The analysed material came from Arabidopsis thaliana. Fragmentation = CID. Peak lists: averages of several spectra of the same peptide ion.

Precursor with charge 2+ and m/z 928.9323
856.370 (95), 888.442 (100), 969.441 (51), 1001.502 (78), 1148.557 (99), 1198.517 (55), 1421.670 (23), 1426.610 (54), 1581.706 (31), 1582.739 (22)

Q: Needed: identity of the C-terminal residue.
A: R, that is, arginine.

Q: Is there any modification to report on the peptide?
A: Yes: an iTRAQ 4-plex tag on the N-terminus, carbamidomethylation on C2 and carbamidomethylation on C3.

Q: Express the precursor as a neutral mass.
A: 1855.850 Da. Working: subtract the proton mass 1.00728 from the m/z, then multiply by 2.

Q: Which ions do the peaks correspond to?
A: 888.442 y(9) | 1001.502 y(10) | 1148.557 y(11) | 1421.670 y(13) | 1581.706 y(14) | 856.370 b(5) | 969.441 b(6) | 1198.517 b(8) | 1426.610 b(10)

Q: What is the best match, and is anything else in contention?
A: [iTRAQ4plex]-MC[Carbamidomethyl]C[Carbamidomethyl]LFINDLDAGAGR (0.99)

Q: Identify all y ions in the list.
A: y9, y10, y11, y13 and y14.

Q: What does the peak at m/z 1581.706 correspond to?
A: The ion at m/z 1581.706 is y(14), corresponding to the last 14 residues (CCLFINDLDAGAGR), charge 1+.

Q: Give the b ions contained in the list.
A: b5, b6, b8 and b10.

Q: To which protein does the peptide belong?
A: Ribulose bisphosphate carboxylase/oxygenase activase, chloroplastic (RCA, P10896), residues 222 to 236.